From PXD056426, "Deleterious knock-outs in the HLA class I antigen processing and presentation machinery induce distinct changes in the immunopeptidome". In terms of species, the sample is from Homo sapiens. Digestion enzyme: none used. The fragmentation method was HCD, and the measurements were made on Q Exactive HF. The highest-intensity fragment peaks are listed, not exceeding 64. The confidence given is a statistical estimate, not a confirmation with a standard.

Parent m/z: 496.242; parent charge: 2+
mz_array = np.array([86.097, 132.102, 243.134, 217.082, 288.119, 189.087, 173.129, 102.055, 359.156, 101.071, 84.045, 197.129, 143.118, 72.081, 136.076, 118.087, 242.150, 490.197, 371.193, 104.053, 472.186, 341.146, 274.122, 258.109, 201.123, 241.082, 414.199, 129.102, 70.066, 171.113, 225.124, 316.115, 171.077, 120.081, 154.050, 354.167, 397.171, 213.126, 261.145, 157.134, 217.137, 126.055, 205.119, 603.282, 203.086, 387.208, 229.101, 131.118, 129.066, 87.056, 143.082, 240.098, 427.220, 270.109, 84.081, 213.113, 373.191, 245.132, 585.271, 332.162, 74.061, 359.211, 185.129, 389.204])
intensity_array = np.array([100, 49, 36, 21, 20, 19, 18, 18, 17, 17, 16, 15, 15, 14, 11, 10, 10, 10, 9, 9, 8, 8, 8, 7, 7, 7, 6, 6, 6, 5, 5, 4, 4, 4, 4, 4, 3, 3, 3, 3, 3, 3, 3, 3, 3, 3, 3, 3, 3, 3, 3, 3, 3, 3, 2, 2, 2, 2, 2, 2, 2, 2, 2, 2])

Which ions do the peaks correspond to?
84.045: imm(E-H2O); 86.097: imm(L/I); 101.071: imm(Q); 102.055: imm(E); 104.053: imm(M); 132.102: y1; 143.082: AA internal; 189.087: a2; 203.086: AM internal; 217.082: b2; 217.137: ML-CO internal; 240.098: QE-H2O internal; 242.150: LQ internal; 243.134: y2-H2O; 245.132: ML internal; 258.109: QE internal; 261.145: y2; 270.109: b3-H2O; 274.122: AAM internal; 288.119: b3; 341.146: b4-H2O; 359.156: b4; 371.193: y3-H2O; 373.191: MLQ internal; 387.208: AAML internal; 389.204: y3; 472.186: b5-H2O; 490.197: b5; 585.271: b6-H2O; 603.282: b6

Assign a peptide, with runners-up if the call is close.
  SEAAMLQEL	very high, 99%

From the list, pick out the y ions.
y1, y2 and y3.

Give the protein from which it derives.
Protein arginine N-methyltransferase 5 (PRMT5, O14744), residues 103 to 111.